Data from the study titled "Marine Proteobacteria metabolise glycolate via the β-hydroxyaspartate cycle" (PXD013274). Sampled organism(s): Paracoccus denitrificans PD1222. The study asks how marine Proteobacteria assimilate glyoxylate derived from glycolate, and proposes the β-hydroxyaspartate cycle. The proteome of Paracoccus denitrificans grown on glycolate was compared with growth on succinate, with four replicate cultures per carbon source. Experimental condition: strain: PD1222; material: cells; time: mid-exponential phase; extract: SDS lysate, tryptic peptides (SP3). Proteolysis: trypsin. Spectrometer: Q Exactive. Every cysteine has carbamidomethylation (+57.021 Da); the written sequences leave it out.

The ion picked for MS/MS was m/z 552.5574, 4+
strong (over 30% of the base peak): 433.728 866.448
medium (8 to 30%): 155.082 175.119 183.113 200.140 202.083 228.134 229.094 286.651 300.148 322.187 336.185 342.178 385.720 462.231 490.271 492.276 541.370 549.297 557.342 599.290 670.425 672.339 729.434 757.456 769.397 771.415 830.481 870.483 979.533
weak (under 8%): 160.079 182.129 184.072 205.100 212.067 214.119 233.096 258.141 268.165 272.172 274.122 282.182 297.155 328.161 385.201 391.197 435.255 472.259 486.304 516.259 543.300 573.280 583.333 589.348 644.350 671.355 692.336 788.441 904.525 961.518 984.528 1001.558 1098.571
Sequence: QVAPHGVVVNNLLPGIHATDR
Confidence: confident, 99%
PTMs: none | Chemical formula: C97H159N31O28 | Monoisotopic mass: 2206.1971 Da | Precursor error: +1.5 ppm | Intensity explained: 69% | Bonds covered: 10 of 20 | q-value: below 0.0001 | Protein: Short-chain dehydrogenase/reductase SDR (Pden_2349, A1B4J5) | Taxon: Paracoccus denitrificans | Precursor neutral mass: 2206.200 Da
Assigned peaks:
155.082 int. PG
175.119 y1
200.140 a2
214.119 int. VN
228.134 b2
229.094 int. NN
258.141 b5-H2O++
268.165 int. VAP
286.651 b6-H2O++
300.148 y5++
322.187 int. IHA
328.161 int. VNN
336.185 b7-H2O++
342.178 int. NNL
385.201 y7++
385.720 b8-H2O++
391.197 y3
433.728 y8++
435.255 b9-H2O++
462.231 y4
490.271 y9++
492.276 b10-H2O++
516.259 b5-NH3
549.297 b11-H2O++
573.280 b6-NH3
589.348 int. PHGVVV
599.290 y5
769.397 y7
771.415 b8-NH3
788.441 b8
866.448 y8
870.483 b9-NH3
961.518 y9-H2O
979.533 y9
984.528 b10-NH3
1001.558 b10
1098.571 b11-NH3
Apparently also in the isolation window: SNFSLATLPR, charge 2, m/z 553.30; its peaks: b2 202.083, y2 272.172, y4 486.304, y5 557.342, y6 670.425, y7 757.456, y8 904.525